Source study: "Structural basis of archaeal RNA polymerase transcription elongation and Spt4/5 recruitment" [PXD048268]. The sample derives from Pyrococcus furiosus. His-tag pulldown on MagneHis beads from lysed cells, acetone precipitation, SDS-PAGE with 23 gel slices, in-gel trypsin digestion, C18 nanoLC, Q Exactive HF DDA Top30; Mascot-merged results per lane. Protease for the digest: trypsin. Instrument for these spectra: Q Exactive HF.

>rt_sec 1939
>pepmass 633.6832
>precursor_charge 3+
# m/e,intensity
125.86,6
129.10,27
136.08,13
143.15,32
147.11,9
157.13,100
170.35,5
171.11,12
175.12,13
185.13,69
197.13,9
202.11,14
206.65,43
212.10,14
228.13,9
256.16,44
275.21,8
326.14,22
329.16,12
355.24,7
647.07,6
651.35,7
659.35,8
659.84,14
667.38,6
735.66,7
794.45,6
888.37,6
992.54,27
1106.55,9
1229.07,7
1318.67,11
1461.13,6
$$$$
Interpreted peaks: 147.11 [y1 +K], 275.21 [y2 +K], 794.45 [y7], 992.54 [y9 +PT], 659.35 [y12^2+ +PNN], 185.13 [b2 +AI], 256.16 [b3 +A], 355.24 [b4 +V], 129.10 [y1-H2O], 157.13 [a2], 171.11 [AV internal], 212.10 [NP internal], 228.13 [IN internal], 326.14 [NPN internal], 136.08 [imm Y]
What it could be:
1) AIAVINPNNPTGALYDKK | 90%
Modified residues: none; Elemental formula: C85H139N23O26; Theoretical neutral mass: 1898.0262 Da; Precursor error: +0.8 ppm; Intensity explained: 64%; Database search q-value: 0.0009; Source protein: Alanine aminotransferase (PFDSM3638_07520, A0A5C0XTE2); Location: 169-186; Taxon: Pyrococcus furiosus; Measured neutral mass: 1898.028 Da; Order not fixed by the main ion series: A1-I2, I5-N6, P7-N9, P10-T11, G12-D16